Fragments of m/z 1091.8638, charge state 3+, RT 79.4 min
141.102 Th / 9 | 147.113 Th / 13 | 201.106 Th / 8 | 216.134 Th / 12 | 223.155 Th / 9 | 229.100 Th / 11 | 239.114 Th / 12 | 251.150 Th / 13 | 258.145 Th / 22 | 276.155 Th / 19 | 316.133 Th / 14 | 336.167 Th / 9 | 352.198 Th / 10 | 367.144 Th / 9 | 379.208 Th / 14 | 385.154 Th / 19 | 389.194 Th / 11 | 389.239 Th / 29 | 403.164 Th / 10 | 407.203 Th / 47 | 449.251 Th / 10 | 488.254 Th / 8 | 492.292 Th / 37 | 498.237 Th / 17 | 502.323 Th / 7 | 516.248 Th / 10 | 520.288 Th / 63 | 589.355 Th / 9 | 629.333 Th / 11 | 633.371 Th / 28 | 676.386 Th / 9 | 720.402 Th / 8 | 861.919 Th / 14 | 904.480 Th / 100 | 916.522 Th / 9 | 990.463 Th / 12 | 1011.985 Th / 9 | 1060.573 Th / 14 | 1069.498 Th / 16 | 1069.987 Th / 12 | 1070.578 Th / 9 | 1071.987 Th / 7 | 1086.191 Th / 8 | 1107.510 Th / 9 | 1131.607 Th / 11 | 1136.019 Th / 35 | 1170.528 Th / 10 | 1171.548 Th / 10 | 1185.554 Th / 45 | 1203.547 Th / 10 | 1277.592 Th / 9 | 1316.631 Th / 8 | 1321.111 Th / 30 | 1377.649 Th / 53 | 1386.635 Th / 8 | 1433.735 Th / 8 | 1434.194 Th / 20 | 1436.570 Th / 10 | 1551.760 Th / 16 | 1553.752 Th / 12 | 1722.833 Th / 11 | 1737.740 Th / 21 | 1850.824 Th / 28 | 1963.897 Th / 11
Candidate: APTHIISTISDDRGEEPC(+57.02)YAGVPMSSIIEK (99%)
Molecular formula: C140H225N37O49S2
Calculated mass: 3272.5693 Da
Precursor error: +0.1 ppm
Intensity explained: 82%
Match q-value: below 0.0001
Protein: ATP citrate synthase (KK1_038198, A0A151RDD5)
Taxon: Cajanus cajan
Order taken from the database: A1-H4, T8-I9, S10-D11, R13-E16, P17-C18, P23-M24
Fragment matches: a2 = 141.102, y1 = 147.113, int PM-CO = 201.106, int HI-CO = 223.155, int PM = 229.100, int TH = 239.114, int HI = 251.150, y2-H2O = 258.145, y2 = 276.155, int PMS = 316.133, int PTH = 336.167, int THI = 352.198, a4 = 379.208, b4-H2O = 389.194, y3 = 389.239, int PMSS = 403.164, b4 = 407.203, int PTHI = 449.251, a5 = 492.292, y4 = 502.323, int PMSSI = 516.248, b5 = 520.288, y5 = 589.355, int PMSSII = 629.333, b6 = 633.371, y6 = 676.386, b7 = 720.402, b16++ = 861.919, y8 = 904.480, b9-H2O = 916.522, b18++ = 990.463, y18++ = 1011.985, y10 = 1060.573, y19++ = 1069.498, b19++ = 1071.987, precursor-NH3+++ = 1086.191, b20++ = 1107.510, y11 = 1131.607, b21++ = 1136.019, y21++ = 1170.528, b22++ = 1185.554, y23++ = 1277.592, y24++ = 1321.111, y25++ = 1377.649, b26++ = 1386.635, y26++ = 1434.194, y14 = 1551.760, b16 = 1722.833

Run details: The sample derives from Cajanus cajan. The digest was prepared with trypsin. The mass spectrometer used for acquisition was Q Exactive HF.